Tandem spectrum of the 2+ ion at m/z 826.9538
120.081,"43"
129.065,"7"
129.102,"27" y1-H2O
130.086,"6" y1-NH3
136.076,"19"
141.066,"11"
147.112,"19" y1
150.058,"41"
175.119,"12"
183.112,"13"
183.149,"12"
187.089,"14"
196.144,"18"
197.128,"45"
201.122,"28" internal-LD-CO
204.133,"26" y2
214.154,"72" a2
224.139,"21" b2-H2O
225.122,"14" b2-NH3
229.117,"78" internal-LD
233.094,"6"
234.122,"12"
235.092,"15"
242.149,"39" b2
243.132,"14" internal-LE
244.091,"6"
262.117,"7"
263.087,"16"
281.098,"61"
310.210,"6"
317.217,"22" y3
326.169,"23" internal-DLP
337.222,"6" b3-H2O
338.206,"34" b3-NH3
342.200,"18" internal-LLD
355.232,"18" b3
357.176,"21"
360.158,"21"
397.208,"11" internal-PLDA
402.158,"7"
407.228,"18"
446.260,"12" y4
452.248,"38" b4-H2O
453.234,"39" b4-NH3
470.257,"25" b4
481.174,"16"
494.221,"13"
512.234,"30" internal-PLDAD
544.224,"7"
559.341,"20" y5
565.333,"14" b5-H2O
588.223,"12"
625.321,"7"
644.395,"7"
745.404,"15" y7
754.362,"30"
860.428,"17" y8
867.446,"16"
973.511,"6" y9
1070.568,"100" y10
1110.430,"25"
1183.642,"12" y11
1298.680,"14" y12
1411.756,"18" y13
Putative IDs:
  QLLDLPLDADLEIGK	0.99
Chemical formula: C74H125N17O25
Precursor mass error: -6.2 ppm
Intensity explained: 60%

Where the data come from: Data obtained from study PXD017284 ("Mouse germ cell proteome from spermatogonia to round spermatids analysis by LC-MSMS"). Sample from Mus musculus. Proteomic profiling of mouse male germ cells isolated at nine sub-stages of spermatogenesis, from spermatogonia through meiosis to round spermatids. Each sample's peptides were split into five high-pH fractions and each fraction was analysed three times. Sample conditions: material: male germ cells; fraction: fraction 1. Protease used: trypsin. These are HCD spectra acquired on Q Exactive HF.